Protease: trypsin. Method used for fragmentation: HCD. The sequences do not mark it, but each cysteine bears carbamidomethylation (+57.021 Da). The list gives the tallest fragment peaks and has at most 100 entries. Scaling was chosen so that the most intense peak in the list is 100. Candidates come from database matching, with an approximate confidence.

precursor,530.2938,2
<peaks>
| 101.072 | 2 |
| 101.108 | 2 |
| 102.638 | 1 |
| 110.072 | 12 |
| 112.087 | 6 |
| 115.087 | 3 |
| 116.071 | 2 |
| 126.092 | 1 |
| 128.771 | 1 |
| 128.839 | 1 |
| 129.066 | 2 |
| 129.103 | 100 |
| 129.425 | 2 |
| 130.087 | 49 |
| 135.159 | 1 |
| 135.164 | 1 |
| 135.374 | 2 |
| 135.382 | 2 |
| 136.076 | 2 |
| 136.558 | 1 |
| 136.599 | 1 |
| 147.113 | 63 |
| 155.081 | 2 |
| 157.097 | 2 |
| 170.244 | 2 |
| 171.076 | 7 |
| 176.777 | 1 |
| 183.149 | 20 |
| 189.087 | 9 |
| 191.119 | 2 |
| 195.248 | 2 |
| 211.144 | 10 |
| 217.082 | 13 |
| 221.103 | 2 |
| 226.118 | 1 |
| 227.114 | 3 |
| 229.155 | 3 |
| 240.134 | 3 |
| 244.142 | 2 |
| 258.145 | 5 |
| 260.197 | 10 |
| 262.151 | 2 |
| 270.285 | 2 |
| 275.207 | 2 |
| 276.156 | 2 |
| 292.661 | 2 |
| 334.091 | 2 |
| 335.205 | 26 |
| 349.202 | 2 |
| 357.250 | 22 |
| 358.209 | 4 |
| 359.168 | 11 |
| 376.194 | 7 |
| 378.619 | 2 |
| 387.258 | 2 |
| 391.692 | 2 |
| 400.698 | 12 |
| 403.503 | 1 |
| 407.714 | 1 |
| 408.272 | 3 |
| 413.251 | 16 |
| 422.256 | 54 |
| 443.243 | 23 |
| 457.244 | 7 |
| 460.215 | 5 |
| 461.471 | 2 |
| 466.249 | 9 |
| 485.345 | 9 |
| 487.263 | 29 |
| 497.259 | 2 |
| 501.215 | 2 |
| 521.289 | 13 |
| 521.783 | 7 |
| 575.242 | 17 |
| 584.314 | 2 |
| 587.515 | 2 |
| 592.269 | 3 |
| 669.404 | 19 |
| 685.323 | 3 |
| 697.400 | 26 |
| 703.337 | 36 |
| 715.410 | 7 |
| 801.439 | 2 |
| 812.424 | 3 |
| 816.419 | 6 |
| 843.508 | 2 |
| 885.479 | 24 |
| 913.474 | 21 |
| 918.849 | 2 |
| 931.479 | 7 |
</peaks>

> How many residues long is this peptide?
Its length is 9 residues.

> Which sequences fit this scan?
TDSRDKPLK
Match confidence: secure

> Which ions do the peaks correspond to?
101.108,immonium K
112.087,immonium R-NH3
129.103,y1-H2O
130.087,y1-NH3
147.113,y1
183.149,internal-PL-CO
189.087,a2
211.144,internal-PL
217.082,b2
244.142,internal-SR
260.197,y2
357.250,y3
359.168,internal-DSR
391.692,b7-H2O 2+
400.698,b7 2+
413.251,y7-H2O 2+
422.256,y7 2+
457.244,b8 2+
460.215,b4
485.345,y4
487.263,internal-SRDK
521.289,precursor-H2O 2+
521.783,precursor-NH3 2+
575.242,b5
685.323,b6-H2O
703.337,b6
843.508,y7
885.479,a8
913.474,b8

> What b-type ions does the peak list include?
b2, b4, b5, b6, b7 and b8.

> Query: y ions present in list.
y1, y2, y3, y4 and y7.

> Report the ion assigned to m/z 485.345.
The signal at m/z 485.345 is annotated y4: the last 4 residues (KPLK), charge 1+.